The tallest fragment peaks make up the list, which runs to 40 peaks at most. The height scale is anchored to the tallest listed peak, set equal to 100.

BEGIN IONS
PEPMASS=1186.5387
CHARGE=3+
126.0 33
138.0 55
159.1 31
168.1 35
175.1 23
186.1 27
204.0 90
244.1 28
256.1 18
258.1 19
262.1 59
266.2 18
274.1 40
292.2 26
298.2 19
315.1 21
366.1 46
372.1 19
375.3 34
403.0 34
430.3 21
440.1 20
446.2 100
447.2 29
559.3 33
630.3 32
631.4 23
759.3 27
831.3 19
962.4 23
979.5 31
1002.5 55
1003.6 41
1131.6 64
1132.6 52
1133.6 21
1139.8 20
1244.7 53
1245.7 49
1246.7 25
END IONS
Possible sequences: unassigned
Neutral mass: 3556.594 Da

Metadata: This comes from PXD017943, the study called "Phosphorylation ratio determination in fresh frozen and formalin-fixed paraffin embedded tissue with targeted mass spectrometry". Origin (species): Homo sapiens. The sample: material: fresh frozen brain tissue; clinical group: normal brain. Run on Orbitrap Fusion Lumos. Expect fragment mass errors of up to 0.5 m/z.